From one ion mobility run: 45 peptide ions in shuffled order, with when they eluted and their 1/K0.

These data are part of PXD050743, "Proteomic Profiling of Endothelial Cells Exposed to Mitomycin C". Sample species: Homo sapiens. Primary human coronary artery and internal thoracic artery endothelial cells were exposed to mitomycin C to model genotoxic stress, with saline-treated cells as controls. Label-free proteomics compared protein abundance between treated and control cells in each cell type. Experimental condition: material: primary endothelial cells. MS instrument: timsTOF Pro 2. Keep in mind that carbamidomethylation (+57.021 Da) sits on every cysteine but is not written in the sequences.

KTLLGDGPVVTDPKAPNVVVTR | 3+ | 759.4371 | 33.4 min | 1.029
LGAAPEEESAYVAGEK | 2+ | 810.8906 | 19.2 min | 1.059
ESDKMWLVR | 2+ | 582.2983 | 24.5 min | 0.914
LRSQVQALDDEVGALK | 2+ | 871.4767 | 31.1 min | 1.108
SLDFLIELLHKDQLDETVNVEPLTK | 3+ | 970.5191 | 60.8 min | 1.108
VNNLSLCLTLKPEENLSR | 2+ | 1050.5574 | 42.5 min | 1.239
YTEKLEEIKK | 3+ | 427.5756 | 10.3 min | 0.727
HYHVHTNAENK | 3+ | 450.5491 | 5.1 min | 0.764
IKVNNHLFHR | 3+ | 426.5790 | 12.2 min | 0.734
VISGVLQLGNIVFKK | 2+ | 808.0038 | 54.0 min | 1.156
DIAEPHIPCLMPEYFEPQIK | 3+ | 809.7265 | 56.9 min | 0.934
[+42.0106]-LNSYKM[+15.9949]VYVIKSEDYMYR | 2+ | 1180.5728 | 62.7 min | 1.389
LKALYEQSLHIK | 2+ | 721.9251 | 23.1 min | 1.078
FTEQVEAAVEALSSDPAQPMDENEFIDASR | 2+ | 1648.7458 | 57.4 min | 1.505
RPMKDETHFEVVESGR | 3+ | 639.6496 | 13.3 min | 0.861
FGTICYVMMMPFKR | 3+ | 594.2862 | 54.3 min | 0.856
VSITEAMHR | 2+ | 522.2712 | 16.0 min | 0.865
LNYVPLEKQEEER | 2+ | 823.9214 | 20.1 min | 1.108
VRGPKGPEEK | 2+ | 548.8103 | 5.7 min | 0.861
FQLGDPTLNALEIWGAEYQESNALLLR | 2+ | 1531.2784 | 63.2 min | 1.483
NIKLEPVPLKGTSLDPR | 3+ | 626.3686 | 33.9 min | 0.982
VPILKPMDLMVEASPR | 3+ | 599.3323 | 50.5 min | 0.827
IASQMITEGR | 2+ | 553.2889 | 15.3 min | 0.868
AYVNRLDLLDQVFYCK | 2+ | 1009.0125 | 54.0 min | 1.238
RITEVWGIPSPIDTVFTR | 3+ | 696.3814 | 58.4 min | 0.861
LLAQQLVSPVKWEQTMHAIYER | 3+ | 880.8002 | 55.0 min | 1.095
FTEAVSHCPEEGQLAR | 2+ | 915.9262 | 16.1 min | 1.152
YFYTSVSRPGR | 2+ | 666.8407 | 17.0 min | 0.976
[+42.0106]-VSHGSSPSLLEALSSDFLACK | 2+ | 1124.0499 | 61.7 min | 1.278
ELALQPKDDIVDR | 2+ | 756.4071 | 25.3 min | 1.035
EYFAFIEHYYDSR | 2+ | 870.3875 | 45.7 min | 1.147
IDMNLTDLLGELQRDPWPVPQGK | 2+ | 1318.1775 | 62.1 min | 1.397
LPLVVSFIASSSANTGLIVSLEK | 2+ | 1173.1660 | 62.8 min | 1.329
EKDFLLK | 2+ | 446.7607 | 18.4 min | 0.796
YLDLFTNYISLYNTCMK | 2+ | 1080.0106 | 61.1 min | 1.245
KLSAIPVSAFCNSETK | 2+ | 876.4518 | 30.7 min | 1.108
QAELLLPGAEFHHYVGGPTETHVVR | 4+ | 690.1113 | 37.4 min | 0.990
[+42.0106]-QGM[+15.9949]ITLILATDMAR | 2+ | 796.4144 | 26.6 min | 1.110
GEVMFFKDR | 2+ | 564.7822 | 24.3 min | 0.909
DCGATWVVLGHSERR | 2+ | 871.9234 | 24.7 min | 1.148
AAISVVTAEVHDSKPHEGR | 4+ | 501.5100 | 16.4 min | 0.820
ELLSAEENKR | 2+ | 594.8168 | 10.5 min | 0.925
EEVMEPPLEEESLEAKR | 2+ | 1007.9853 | 30.4 min | 1.174
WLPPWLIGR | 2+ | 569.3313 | 57.4 min | 0.884
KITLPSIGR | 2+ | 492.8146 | 26.5 min | 0.824